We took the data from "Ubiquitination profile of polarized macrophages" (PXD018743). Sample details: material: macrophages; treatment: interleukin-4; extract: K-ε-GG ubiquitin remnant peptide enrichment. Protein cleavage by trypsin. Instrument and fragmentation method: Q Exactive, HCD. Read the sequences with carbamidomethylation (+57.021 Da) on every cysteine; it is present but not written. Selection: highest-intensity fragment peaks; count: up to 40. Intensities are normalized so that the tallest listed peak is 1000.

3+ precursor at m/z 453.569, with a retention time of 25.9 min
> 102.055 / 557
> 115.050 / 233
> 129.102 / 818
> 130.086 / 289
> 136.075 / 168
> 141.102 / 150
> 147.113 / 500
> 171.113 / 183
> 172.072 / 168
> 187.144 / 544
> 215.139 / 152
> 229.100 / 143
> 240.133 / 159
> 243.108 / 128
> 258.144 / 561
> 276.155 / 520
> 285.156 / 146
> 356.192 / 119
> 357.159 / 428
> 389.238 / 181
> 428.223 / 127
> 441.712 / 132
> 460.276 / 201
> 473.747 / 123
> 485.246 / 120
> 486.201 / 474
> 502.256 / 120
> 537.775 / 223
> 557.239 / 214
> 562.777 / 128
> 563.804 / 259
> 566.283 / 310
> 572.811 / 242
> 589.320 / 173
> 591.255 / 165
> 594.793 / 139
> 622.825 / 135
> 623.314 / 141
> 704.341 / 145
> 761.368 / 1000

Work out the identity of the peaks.
147.113 = y1 +K; 276.155 = y2 +E; 389.238 = y3 +L; 460.276 = y4 +A; 589.320 = y5 +E; 704.341 = y6 +D; 761.368 = y7 +G; 502.256 = y8++ +K[GG]; 537.775 = y9++ +A; 594.793 = y10++ +N; 171.113 = b2 +IG; 285.156 = b3 +N; 356.192 = b4 +A; 129.102 = y1-H2O; 130.086 = y1-NH3; 258.144 = y2-H2O; 172.072 = int GN; 243.108 = int GNA; 428.223 = int NAK[GG]; 485.246 = int GNAK[GG]; 102.055 = immonium E

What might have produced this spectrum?
IGNAK[GG]GDEALEK
Conf.: 0.99

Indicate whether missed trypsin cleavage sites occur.
No, none.

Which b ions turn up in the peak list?
b2, b3 and b4.